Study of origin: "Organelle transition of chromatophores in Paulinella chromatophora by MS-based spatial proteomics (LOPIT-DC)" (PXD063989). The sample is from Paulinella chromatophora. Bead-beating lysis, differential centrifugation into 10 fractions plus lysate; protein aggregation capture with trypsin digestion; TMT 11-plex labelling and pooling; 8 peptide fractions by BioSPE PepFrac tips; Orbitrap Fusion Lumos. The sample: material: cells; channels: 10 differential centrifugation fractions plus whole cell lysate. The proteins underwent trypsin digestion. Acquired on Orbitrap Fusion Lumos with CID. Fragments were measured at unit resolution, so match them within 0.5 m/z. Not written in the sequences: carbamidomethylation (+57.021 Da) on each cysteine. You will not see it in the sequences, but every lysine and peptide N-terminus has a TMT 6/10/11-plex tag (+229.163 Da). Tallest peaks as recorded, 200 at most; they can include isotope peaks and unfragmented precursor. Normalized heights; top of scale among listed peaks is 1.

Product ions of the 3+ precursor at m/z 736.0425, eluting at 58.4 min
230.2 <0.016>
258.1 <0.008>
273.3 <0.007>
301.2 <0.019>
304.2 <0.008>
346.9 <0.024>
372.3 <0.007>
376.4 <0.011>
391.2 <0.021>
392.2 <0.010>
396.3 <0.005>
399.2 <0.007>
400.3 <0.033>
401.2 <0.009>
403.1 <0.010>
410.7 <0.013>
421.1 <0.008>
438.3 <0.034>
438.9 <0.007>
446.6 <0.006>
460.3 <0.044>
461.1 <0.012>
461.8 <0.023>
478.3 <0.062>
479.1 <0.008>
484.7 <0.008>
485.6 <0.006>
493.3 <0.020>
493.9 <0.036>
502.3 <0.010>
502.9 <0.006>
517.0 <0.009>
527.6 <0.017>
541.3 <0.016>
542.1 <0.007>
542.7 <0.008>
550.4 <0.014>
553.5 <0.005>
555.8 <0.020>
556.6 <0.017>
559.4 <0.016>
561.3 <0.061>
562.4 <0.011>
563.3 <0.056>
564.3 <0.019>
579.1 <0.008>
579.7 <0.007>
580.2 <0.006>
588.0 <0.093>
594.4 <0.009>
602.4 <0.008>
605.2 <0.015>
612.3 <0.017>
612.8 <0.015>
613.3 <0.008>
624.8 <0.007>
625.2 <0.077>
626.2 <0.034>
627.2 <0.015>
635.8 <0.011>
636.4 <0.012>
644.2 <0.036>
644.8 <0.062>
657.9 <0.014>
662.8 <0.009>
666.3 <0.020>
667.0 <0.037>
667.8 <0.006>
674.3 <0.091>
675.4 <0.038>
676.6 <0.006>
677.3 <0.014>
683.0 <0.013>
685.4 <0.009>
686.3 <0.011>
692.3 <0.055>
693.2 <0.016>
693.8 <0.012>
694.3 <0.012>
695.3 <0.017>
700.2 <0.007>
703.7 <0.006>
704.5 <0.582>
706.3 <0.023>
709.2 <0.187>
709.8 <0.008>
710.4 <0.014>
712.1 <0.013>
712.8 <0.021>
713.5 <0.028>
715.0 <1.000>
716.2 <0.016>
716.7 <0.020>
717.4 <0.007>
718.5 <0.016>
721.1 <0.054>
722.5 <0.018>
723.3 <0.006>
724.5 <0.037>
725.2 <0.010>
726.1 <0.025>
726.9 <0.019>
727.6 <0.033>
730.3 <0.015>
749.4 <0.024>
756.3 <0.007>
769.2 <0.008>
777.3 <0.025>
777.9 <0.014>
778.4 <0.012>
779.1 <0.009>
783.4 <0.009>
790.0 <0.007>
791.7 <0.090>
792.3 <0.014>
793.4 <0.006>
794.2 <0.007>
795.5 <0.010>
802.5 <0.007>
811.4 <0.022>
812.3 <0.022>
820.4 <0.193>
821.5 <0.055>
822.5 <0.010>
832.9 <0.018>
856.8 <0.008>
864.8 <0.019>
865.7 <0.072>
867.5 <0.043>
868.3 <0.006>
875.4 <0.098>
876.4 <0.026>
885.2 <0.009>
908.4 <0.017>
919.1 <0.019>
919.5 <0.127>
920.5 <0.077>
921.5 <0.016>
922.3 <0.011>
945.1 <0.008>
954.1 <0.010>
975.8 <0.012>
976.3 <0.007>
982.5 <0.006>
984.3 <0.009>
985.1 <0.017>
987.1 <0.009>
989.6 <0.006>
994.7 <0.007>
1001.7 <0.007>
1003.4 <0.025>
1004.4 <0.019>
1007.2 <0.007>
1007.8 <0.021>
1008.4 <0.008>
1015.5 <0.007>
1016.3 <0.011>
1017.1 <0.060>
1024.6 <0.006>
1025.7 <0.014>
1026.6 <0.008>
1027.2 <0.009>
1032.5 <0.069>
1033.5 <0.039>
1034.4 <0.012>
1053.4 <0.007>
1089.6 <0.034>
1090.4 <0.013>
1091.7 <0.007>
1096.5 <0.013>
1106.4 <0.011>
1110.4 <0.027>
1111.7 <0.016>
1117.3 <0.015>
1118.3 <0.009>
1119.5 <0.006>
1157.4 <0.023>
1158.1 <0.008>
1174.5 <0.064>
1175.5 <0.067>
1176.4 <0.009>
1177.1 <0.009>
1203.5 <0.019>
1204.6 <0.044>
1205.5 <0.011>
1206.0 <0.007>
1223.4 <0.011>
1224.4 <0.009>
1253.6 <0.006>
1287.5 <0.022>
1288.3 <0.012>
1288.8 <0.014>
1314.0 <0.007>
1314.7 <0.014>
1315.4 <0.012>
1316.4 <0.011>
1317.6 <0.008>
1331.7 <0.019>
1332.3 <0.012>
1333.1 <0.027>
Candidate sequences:
- AVYEQVLGNQHIM(+15.99)SSER (prob. 99%)
Modified residues: oxidation on M13
Precursor error: +0.3 ppm
Matched intensity: 27%
Bonds covered: 12 of 16
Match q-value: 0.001
Protein: Phycobilisome linker polypeptide (cpcC, B1X535)
Location: 37-53
Order taken from the database: A1-V2, H11-I12, S15-R17
Ion assignments:
391.2 → y3
400.3 → b2
401.2 → b2 isotope
438.3 → y7++
478.3 → y4
479.1 → y4 isotope
563.3 → b3
564.3 → b3 isotope
588.0 → y10++
625.2 → y5
626.2 → y5 isotope
674.3 → b4-H2O
675.4 → b4-H2O isotope
692.3 → b4
693.2 → b4 isotope
791.7 → b12++
820.4 → b5
821.5 → b5 isotope
875.4 → y7
876.4 → y7 isotope
919.5 → b6
920.5 → b6 isotope
1003.4 → y8
1004.4 → y8 isotope
1032.5 → b7
1033.5 → b7 isotope
1089.6 → b8
1174.5 → y10
1287.5 → y11
1288.3 → y11 isotope